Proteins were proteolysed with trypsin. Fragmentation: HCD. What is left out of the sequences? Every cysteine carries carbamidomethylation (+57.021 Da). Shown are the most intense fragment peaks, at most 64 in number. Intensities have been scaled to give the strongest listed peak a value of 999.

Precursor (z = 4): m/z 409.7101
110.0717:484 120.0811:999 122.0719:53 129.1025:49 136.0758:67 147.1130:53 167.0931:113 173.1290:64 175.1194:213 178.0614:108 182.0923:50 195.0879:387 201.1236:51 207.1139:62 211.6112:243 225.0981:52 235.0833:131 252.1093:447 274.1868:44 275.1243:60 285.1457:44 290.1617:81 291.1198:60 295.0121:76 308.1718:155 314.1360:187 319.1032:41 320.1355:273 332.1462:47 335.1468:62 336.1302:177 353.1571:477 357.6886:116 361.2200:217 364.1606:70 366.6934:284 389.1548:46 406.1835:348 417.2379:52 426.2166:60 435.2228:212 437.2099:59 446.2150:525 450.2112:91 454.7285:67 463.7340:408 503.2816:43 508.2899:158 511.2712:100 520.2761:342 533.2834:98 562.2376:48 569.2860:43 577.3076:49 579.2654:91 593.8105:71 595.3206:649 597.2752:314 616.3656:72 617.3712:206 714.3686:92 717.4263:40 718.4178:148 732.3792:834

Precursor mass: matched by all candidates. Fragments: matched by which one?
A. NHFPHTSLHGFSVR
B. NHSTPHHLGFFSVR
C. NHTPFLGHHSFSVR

It's C: NHTPFLGHHSFSVR. Matching b and y ions: 5 for A, 6 for B and 15 for C.

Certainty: 99%
Fragment matches: 110.07 = imm. H, 120.08 = imm. F, 167.09 = internal-GH-CO, 175.12 = y_1, 195.09 = internal-GH, 225.10 = internal-HS, 235.08 = b_2-NH3, 252.11 = b_2, 274.19 = y_2, 275.12 = internal-HH, 308.17 = internal-LGH, 332.15 = internal-GHH, 335.15 = b_3-H2O, 336.13 = b_3-NH3, 353.16 = b_3, 357.69 = y_6-H2O^2, 361.22 = y_3, 366.69 = y_6^2, 426.22 = y_7-H2O^2, 435.22 = y_7^2, 450.21 = b_4, 454.73 = y_8-H2O^2, 463.73 = y_8^2, 508.29 = y_4, 511.27 = y_9-H2O^2, 520.28 = y_9^2, 569.29 = a_5, 577.31 = y_5-H2O, 579.27 = b_5-H2O, 593.81 = y_10^2, 595.32 = y_5, 597.28 = b_5, 714.37 = y_6-H2O, 732.38 = y_6